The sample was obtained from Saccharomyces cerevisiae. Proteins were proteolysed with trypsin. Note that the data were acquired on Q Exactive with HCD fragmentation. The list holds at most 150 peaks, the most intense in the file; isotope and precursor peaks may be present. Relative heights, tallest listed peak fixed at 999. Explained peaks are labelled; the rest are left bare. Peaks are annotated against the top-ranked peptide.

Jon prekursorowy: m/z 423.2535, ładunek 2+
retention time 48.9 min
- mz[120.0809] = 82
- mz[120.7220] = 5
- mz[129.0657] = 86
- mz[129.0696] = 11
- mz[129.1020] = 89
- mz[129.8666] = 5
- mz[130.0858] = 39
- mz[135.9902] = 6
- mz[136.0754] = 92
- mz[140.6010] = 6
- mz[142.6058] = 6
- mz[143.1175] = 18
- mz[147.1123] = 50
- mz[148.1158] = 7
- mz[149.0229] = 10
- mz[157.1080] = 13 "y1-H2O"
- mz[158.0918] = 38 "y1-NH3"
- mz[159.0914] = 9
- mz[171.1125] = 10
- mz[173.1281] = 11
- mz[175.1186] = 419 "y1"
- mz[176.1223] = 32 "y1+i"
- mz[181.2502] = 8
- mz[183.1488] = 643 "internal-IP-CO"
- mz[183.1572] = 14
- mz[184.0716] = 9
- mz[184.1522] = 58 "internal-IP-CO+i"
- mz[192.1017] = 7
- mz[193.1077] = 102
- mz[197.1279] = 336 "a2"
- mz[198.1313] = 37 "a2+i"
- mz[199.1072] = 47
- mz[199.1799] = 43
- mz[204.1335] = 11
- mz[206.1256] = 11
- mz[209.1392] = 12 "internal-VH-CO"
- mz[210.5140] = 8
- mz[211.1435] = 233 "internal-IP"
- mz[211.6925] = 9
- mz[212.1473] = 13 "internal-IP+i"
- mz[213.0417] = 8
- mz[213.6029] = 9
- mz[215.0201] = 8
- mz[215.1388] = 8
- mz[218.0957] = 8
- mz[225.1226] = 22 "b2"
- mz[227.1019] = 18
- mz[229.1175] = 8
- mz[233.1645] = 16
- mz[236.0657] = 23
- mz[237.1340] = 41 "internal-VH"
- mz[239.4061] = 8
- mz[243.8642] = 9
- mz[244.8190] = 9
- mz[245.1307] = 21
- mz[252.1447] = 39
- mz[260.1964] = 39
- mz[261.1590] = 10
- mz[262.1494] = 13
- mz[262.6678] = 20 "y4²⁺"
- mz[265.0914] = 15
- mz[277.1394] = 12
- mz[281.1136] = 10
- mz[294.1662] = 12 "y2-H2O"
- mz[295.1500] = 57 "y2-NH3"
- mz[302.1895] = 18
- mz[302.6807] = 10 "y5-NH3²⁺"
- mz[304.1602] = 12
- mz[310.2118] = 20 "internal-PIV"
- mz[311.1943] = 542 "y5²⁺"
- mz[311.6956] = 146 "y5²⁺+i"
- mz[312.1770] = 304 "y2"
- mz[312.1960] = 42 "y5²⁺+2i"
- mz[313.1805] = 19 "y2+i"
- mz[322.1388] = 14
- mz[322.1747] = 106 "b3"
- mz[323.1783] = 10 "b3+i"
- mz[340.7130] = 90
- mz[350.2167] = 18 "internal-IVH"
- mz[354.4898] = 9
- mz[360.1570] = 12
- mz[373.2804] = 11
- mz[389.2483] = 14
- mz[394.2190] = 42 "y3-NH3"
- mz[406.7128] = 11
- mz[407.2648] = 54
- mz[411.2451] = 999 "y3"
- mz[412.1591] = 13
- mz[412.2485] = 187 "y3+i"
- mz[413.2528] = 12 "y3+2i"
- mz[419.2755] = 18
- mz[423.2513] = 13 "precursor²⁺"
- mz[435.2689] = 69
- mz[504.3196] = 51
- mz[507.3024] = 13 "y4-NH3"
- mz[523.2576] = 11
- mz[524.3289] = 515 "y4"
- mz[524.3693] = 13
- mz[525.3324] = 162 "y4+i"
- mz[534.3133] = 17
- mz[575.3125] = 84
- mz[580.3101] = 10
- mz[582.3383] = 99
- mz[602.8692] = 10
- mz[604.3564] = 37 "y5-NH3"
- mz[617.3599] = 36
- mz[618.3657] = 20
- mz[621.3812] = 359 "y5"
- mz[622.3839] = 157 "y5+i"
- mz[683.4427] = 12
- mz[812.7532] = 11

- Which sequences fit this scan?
  (pyro)-QIPIVHR (high, 99%)

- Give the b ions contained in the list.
  b2 and b3.